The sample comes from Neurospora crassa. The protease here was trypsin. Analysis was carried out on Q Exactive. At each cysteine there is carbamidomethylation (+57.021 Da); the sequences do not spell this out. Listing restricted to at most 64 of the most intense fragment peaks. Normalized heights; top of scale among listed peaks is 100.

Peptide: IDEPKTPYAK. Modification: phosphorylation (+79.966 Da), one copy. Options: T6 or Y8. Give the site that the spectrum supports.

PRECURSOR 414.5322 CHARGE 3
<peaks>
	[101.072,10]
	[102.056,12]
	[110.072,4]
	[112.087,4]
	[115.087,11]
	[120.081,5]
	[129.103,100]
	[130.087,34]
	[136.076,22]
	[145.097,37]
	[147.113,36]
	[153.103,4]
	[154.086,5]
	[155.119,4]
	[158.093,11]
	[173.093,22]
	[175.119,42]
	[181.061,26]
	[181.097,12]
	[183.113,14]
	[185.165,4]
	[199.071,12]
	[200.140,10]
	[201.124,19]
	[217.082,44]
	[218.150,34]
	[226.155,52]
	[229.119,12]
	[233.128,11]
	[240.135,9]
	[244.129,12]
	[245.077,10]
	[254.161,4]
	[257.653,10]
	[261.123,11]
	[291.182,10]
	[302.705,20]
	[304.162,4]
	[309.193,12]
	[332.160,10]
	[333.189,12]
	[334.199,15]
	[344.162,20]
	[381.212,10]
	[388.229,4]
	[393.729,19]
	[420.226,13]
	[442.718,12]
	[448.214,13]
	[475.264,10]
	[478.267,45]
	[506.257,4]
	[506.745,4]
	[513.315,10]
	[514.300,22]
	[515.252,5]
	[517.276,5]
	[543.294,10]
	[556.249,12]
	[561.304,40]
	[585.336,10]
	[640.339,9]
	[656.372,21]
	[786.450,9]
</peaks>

The site of modification is T6; the peptide is IDEPKT(+79.97)PYAK. Looking at y3 at 381.212 and y4 at 478.267, the match is with T6, not with Y8.

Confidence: very strong
Fragment assignments: {"y1": 147.11, "y2": 218.15, "y3": 381.21, "y4": 478.27, "y7++": 442.72, "b2": 229.12, "y1-H2O": 129.10, "y1-NH3": 130.09, "y2-H2O": 200.14, "y5-H3PO4": 561.30, "y7-H3PO4": 786.45, "y7-H3PO4++": 393.73, "a2": 201.12, "int. PYA": 332.16, "immonium E": 102.06, "immonium Y": 136.08}